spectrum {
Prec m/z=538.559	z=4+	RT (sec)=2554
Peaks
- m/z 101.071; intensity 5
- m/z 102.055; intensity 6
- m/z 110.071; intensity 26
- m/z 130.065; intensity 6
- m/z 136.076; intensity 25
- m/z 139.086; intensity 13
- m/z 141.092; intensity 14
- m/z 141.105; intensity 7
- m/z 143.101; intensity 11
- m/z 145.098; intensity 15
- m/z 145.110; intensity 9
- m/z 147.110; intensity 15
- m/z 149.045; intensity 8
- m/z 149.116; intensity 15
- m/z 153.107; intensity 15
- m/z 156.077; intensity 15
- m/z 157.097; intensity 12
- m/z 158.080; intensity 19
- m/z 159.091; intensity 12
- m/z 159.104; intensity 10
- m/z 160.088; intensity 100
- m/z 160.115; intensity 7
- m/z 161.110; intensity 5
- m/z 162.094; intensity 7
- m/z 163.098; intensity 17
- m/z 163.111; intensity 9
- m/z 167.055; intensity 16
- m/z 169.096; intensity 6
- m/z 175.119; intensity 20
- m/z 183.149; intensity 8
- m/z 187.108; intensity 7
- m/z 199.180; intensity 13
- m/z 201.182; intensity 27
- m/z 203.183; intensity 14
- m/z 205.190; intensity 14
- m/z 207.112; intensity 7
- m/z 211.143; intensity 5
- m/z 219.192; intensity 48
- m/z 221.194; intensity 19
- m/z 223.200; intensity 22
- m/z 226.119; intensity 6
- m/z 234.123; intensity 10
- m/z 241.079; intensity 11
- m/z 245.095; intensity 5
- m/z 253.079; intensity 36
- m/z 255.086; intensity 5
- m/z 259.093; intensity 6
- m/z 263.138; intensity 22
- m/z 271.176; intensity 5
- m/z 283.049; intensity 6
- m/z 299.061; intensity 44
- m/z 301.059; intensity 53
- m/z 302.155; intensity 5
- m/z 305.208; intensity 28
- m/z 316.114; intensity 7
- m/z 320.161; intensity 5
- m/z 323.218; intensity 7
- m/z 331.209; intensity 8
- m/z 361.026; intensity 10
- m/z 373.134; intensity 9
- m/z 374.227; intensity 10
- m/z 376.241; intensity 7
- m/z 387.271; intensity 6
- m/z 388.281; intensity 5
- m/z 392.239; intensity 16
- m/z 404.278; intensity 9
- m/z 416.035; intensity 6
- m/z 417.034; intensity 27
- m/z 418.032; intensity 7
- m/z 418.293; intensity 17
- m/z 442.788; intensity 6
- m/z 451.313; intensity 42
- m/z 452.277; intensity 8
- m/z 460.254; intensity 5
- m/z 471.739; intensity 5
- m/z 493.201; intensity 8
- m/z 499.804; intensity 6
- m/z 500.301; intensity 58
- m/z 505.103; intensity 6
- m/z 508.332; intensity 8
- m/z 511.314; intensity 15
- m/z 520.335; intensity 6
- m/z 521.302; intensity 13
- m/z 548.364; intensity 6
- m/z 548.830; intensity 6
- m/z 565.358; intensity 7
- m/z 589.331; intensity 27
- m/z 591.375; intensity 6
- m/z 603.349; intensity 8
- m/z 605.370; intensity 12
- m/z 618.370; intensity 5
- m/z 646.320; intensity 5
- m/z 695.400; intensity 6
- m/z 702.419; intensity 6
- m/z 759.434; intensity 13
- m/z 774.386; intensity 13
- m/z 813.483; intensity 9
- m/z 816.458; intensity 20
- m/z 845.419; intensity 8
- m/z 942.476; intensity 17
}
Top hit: [iTRAQ8plex]-FK[iTRAQ8plex]DPLPAGAWEGVR
How sure: 90%
Formula: C86[13C]14H155N25[15N]2O25; Intensity explained: 16%; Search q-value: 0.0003; Neutral mass: 2150.207 Da; Stretches of unproven order: G8-A9, G12-V13
Ions assigned:
* 102.055 = imm. E
* 159.091 = imm. W
* 175.119 = y1
* 305.208 = tag ion
* 331.209 = y3
* 442.788 = b2²⁺
* 452.277 = b1
* 460.254 = y4
* 471.739 = y9²⁺
* 500.301 = b3²⁺
* 548.830 = b4²⁺
* 605.370 = b5²⁺
* 646.320 = y5
* 774.386 = y7
* 845.419 = y8
* 942.476 = y9

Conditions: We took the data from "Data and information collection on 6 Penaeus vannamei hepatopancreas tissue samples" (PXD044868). The sample analysed here came from Penaeus vannamei. Experimental condition: material: hepatopancreas; treatment: white spot syndrome virus infection; time: 12 h post infection. Peptides were generated by digestion with trypsin. Measurements were performed with Q Exactive HF as the instrument.